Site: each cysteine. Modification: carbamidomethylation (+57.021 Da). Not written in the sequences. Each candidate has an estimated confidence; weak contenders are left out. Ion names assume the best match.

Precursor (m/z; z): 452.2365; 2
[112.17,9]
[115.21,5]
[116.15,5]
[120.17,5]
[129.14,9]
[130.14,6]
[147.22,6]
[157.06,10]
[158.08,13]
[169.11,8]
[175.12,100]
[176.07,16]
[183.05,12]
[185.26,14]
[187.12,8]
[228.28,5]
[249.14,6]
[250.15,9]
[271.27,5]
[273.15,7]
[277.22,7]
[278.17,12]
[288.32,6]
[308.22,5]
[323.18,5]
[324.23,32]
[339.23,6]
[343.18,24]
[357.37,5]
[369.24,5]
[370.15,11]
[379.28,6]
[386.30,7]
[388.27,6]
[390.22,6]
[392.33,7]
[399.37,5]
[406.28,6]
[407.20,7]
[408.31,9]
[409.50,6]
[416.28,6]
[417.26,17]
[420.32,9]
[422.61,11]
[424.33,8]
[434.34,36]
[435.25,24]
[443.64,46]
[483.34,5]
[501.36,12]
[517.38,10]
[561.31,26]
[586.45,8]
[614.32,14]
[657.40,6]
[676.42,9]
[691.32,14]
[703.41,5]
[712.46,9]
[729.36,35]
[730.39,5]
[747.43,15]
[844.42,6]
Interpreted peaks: [(175.12, "y1"), (561.31, "y5"), (676.42, "y6"), (747.43, "y7"), (228.28, "b2"), (343.18, "b3"), (501.36, "b5"), (614.32, "b6"), (729.36, "b7"), (157.06, "y1-H2O"), (158.08, "y1-NH3"), (273.15, "y2-NH3"), (386.30, "y3-NH3"), (129.14, "a1"), (443.64, "prec-H2O++")]
Sequence: RADGTLDR
Conf.: 0.99
Molecular formula: C35H62N14O14; Calculated mass: 902.4570 Da; Precursor mass error: +1.6 ppm; Backbone bonds with an ion: 6 of 7; Precursor neutral mass: 902.458 Da

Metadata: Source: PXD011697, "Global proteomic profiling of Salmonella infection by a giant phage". Taxonomy: Salmonella phage SPN3US. The digest was prepared with trypsin. Which instrument? Orbitrap Fusion Lumos. The fragment scans are low resolution (about ±0.5 m/z).